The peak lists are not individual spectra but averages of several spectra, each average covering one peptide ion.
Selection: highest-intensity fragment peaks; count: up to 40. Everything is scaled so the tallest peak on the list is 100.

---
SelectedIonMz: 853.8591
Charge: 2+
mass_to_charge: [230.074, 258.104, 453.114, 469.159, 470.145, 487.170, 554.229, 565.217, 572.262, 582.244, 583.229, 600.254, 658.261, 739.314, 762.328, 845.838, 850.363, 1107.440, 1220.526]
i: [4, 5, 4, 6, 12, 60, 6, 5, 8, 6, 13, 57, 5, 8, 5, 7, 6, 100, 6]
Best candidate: DNQEIPC(cam)C(cam)VEDATR
Probability correct: 0.90
Bonds covered: 4 of 13
Labelled peaks:
| m/z | ion |
|---|---|
| 850.363 | y7+ |
| 1107.440 | y9+ |
| 554.229 | y9++ |
| 1220.526 | y10+ |
| 739.314 | y12++ |
| 230.074 | b2+ |
| 487.170 | b4+ |
| 600.254 | b5+ |
| 469.159 | b4-H2O+ |
| 470.145 | b4-NH3+ |
| 582.244 | b5-H2O+ |
| 583.229 | b5-NH3+ |
| 572.262 | a5+ |
| 258.104 | int. QE |

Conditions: Species sampled: Zea mays. Note that fragmentation was by CID.